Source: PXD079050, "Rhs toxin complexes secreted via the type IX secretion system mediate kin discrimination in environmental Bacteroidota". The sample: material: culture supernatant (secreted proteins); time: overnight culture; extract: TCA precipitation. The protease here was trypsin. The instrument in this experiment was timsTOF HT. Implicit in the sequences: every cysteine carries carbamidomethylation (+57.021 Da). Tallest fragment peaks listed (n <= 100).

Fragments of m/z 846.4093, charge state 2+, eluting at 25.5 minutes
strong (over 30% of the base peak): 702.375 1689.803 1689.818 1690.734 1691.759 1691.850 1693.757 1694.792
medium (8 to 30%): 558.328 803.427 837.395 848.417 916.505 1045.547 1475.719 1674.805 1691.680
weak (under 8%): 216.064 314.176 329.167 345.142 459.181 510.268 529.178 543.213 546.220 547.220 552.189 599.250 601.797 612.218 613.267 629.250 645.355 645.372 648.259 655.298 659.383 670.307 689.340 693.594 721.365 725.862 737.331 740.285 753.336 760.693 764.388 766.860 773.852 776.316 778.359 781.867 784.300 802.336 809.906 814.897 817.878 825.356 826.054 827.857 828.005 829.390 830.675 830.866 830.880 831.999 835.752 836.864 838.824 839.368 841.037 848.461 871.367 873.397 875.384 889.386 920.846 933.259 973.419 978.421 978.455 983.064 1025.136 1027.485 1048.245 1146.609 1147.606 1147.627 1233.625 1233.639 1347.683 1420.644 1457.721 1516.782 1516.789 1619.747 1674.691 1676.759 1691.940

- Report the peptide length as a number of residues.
  16 amino acid residues.

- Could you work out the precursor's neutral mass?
  1690.804 Da; that is (m/z − 1.00728) times 2.

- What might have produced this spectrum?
  #1 TDQNSTELTGSPSNIK [0.99]

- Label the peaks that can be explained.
  y5 = 558.33; y6 +S = 645.36; y7 +G = 702.38; y8 +T = 803.43; y9 +L = 916.51; y10 +E = 1045.55; y11 +T = 1146.61; y12 +S = 1233.64; y13 +N = 1347.68; y14 +Q = 1475.72; b3 +TDQ = 345.14; b4 +N = 459.18; b5 +S = 546.22; b7 +TE = 776.32; b8 +L = 889.39; y14-18 = 1457.72; b6-18 = 629.25; b8-18 = 871.37; b9-17 = 973.42; p-18^2 = 837.40; y11 M+1 = 1147.61